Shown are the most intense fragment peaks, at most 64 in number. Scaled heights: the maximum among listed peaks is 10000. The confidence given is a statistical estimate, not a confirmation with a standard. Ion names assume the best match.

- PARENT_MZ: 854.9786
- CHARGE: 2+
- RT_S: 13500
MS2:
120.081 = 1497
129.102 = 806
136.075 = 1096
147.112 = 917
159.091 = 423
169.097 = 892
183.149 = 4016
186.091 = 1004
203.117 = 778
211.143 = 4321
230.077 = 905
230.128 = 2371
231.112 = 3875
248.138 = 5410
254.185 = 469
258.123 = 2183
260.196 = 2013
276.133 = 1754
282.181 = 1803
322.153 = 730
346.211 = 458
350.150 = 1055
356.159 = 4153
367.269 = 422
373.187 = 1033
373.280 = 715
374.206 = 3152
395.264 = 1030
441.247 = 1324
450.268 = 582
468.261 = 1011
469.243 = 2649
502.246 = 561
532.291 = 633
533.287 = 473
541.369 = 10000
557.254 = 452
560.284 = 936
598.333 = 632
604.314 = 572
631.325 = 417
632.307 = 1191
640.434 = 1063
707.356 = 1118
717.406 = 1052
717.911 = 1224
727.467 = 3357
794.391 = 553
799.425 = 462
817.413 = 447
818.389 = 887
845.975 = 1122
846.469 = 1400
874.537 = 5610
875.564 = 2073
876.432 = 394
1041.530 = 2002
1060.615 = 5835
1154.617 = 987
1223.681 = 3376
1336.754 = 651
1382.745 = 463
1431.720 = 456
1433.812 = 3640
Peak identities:
* 541.369 = y(5)
* 1060.615 = y(9)
* 874.537 = y(8)
* 248.138 = a(2)
* 211.143 = int PL
* 356.159 = b(3)-NH3
* 183.149 = int PL-CO
* 1433.812 = y(12)
* 1223.681 = y(10)
* 727.467 = y(7)
* 374.206 = int PLY
* 469.243 = b(4)-NH3
* 258.123 = b(2)-H2O
* 260.196 = y(2)
* 282.181 = int PAI
* 276.133 = b(2)
* 120.081 = Imm-F
* 846.469 = p-H2O++ 13C
* 717.911 = y(12)++ 13C
* 632.307 = b(5)-NH3
* 845.975 = p-H2O++
* 707.356 = int PLYWF
* 136.075 = Imm-Y
* 640.434 = y(6)
* 350.150 = int YW
* 717.406 = y(12)++
* 373.187 = b(3)
* 395.264 = int PAIL
* 468.261 = b(4)-H2O
* 560.284 = int PLYW
* 147.112 = y(1)
* 169.097 = int PA
* 818.389 = b(6)-NH3
* 129.102 = y(1)-H2O
* 322.153 = int YW-CO
* 373.280 = y(3)
* 1336.754 = y(11)
* 159.091 = Imm-W
* 631.325 = b(5)-H2O
Leading candidate: QFPLYWFSVPAILK (99%)
Mods: none
Calculated mass: 1707.9389 Da
Precursor mass error: +2.2 ppm
Share of listed intensity explained: 79%
Source protein: Ribosyldihydronicotinamide dehydrogenase [quinone] (NQO2, P16083)
Species: Homo sapiens
Measured neutral mass: 1707.943 Da
Stretches of unproven order: Q1-F2, P10-A11
Probable second peptide in the scan: DNVDLLGSLADLYFR (2+), giving b(2) 230.077, b(5) 557.254, y(4) 598.333, y(9) 1041.530, y(10) 1154.617

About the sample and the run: This sample is of Homo sapiens origin. The experiment used HCD for fragmentation.